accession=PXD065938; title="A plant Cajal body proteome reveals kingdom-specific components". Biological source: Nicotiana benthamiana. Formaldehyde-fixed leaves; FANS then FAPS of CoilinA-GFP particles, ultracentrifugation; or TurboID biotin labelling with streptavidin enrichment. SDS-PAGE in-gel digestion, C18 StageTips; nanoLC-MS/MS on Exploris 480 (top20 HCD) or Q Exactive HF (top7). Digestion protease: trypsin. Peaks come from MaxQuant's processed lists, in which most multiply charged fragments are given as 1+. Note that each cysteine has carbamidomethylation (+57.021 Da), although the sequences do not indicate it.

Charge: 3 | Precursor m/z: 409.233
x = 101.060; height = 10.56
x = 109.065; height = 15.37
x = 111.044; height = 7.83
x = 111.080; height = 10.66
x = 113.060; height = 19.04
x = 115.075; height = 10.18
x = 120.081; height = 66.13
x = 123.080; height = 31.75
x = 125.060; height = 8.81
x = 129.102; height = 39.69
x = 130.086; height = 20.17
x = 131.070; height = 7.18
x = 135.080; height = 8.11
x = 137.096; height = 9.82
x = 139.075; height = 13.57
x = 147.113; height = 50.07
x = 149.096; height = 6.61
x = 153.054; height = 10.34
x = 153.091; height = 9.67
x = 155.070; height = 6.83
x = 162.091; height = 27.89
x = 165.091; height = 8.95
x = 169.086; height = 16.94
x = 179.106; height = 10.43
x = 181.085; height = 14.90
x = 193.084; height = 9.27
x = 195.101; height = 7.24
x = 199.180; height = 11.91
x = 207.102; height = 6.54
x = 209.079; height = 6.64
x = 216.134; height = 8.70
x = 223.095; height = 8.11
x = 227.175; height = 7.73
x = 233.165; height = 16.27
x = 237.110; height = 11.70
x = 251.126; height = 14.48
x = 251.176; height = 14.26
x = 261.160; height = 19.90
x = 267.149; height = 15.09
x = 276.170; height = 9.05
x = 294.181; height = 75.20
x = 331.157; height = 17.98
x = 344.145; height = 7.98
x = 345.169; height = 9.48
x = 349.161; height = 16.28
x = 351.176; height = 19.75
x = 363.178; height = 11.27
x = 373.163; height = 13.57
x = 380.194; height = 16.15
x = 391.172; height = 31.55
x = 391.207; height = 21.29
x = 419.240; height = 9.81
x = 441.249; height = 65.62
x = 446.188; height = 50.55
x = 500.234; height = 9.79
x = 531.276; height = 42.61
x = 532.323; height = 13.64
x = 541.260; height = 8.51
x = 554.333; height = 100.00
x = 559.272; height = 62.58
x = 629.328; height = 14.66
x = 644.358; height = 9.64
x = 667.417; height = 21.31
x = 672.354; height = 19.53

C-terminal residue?
Lysine, written K.

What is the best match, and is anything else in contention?
SKDDILLFFK [99%]

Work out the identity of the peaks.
{"y4": 554.33, "y2": 294.18, "immonium F": 120.08, "y3": 441.25, "b5": 559.27, "b4": 446.19, "y1": 147.11, "a5": 531.28, "y1-H2O": 129.10, "y5": 667.42, "y1-NH3": 130.09, "internal-LF": 261.16, "b6": 672.35, "b3": 331.16, "internal-LF-CO": 233.17, "internal-IL-CO": 199.18, "a6": 644.36, "y2-H2O": 276.17, "b2": 216.13, "b5-H2O": 541.26, "internal-DDI": 344.15, "internal-IL": 227.18}

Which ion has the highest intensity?
It is y4 at m/z 554.333: the last 4 residues (LFFK), charge 1+.

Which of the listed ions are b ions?
b2, b3, b4, b5 and b6.

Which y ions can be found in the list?
y1, y2, y3, y4 and y5.

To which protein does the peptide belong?
ubiquitinyl hydrolase 1 (LOC104242015, A0A1U7XTC5, Nicotiana sylvestris), residues 693 to 702; number of other genes with the same peptide: 5.